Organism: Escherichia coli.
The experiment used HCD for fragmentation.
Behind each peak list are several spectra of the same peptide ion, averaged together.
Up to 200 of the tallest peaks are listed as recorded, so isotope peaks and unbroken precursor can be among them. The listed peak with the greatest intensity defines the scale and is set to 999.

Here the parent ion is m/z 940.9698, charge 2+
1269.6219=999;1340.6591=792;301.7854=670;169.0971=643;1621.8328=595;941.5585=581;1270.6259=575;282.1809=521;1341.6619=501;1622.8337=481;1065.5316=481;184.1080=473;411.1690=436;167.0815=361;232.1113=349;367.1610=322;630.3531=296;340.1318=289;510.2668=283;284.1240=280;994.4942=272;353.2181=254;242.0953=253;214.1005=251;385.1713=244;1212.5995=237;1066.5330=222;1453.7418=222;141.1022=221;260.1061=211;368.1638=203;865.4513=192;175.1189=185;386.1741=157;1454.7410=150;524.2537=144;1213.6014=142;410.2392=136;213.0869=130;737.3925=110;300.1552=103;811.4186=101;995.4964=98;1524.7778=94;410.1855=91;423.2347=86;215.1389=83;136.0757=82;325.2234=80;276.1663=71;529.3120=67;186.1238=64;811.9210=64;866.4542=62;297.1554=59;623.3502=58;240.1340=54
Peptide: QMPALAGFAEQNISFTR
Assignment confidence: firm, 99%
Elemental formula: C83H129N23O25S | Theoretical neutral mass: 1879.9251 Da | Bond coverage: 15 of 16 | Protein's organism: Escherichia coli
Peak annotations:
| m/z | ion |
|---|---|
| 141.1022 | int(PA-CO) |
| 169.0971 | int(PA) |
| 175.1189 | y1 |
| 232.1113 | a2 |
| 242.0953 | b2-H2O |
| 260.1061 | b2 |
| 276.1663 | y2 |
| 282.1809 | int(PAL) |
| 340.1318 | b3-NH3 |
| 353.2181 | int(PALA) |
| 410.1855 | b4-H2O |
| 410.2392 | int(PALAG) |
| 411.1690 | b4-NH3 |
| 423.2347 | y3 |
| 510.2668 | y4 |
| 524.2537 | b5-NH3 |
| 623.3502 | y5 |
| 737.3925 | y6 |
| 811.4186 | y15++ |
| 811.9210 | y15++ M+1 |
| 865.4513 | y7 |
| 866.4542 | y7 M+1 |
| 994.4942 | y8 |
| 995.4964 | y8 M+1 |
| 1065.5316 | y9 |
| 1066.5330 | y9 M+1 |
| 1212.5995 | y10 |
| 1213.6014 | y10 M+1 |
| 1269.6219 | y11 |
| 1270.6259 | y11 M+1 |
| 1340.6591 | y12 |
| 1341.6619 | y12 M+1 |
| 1453.7418 | y13 |
| 1454.7410 | y13 M+1 |
| 1524.7778 | y14 |
| 1621.8328 | y15 |
| 1622.8337 | y15 M+1 |